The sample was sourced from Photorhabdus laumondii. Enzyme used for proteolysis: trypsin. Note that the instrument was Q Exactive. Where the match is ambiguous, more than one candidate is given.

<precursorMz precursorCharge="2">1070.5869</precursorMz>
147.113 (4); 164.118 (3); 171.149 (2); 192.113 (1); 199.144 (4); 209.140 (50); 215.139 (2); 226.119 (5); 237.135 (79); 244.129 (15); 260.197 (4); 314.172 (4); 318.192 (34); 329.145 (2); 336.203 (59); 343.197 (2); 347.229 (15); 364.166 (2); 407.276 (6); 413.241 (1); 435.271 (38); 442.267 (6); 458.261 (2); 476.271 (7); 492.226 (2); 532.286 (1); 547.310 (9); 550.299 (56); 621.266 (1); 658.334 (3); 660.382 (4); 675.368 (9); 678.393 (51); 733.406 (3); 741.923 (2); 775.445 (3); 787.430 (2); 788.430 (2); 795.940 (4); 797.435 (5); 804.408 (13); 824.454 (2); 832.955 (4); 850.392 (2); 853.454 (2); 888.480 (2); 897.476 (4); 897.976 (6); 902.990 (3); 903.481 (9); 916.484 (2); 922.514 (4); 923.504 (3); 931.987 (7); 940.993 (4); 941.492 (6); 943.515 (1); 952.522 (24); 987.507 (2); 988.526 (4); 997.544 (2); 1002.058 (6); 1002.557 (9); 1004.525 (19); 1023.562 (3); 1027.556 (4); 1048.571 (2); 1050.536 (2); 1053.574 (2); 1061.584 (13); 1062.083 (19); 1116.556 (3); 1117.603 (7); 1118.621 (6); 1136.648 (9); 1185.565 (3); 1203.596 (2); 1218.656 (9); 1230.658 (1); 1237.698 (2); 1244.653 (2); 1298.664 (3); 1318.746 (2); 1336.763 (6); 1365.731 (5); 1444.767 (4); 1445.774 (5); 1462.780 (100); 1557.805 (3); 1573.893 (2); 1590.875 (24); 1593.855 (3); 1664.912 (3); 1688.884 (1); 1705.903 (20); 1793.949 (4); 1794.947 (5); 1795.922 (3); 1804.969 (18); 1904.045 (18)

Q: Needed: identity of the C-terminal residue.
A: Residue: lysine (K).

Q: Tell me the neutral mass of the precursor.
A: The value is 2139.159 Da, the product of (m/z − 1.00728) and 2.

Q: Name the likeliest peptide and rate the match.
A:
1) HVVVDKPFTITVEQAESLK | 99%

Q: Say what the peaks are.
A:
- 147.113: y(1)
- 171.149: internal-VV-CO
- 199.144: internal-VV
- 209.140: a(2)
- 215.139: internal-TI
- 237.135: b(2)
- 244.129: internal-DK
- 260.197: y(2)
- 314.172: internal-VVD
- 318.192: b(3)-H2O
- 329.145: internal-EQA
- 336.203: b(3)
- 343.197: internal-VDK
- 347.229: y(3)
- 407.276: a(4)
- 413.241: internal-VVVD
- 435.271: b(4)
- 442.267: internal-VVDK
- 458.261: y(4)-H2O
- 476.271: y(4)
- 532.286: b(5)-H2O
- 547.310: y(5)
- 550.299: b(5)
- 660.382: b(6)-H2O
- 675.368: y(6)
- 678.393: b(6)
- 733.406: b(13)^2
- 775.445: b(7)
- 787.430: y(14)-NH3^2
- 788.430: b(14)-H2O^2
- 795.940: y(14)^2
- 797.435: b(14)^2
- 804.408: y(7)
- 832.955: b(15)^2
- 853.454: y(15)^2
- 897.476: b(16)^2
- 897.976: b(16)^2 isotope
- 902.990: y(16)^2
- 903.481: y(8)
- 922.514: b(8)
- 923.504: b(8) isotope
- 931.987: b(17)-H2O^2
- 940.993: b(17)^2
- 941.492: b(17)^2 isotope
- 943.515: y(17)-H2O^2
- 952.522: y(17)^2
- 987.507: y(9)-NH3
- 988.526: b(18)-H2O^2
- 1002.058: y(18)^2
- 1002.557: y(18)^2 isotope
- 1004.525: y(9)
- 1023.562: b(9)
- 1061.584: prec-H2O^2
- 1062.083: prec-NH3^2
- 1117.603: y(10)
- 1118.621: y(10) isotope
- 1136.648: b(10)
- 1218.656: y(11)
- 1237.698: b(11)
- 1318.746: b(12)-H2O
- 1336.763: b(12)
- 1365.731: y(12)
- 1444.767: y(13)-H2O
- 1445.774: y(13)-H2O isotope
- 1462.780: y(13)
- 1590.875: y(14)
- 1593.855: b(14)
- 1664.912: b(15)
- 1688.884: y(15)-NH3
- 1705.903: y(15)
- 1793.949: b(16)
- 1794.947: b(16) isotope
- 1795.922: b(16) 2nd isotope
- 1804.969: y(16)
- 1904.045: y(17)

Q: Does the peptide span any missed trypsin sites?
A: Missed cleavages: none.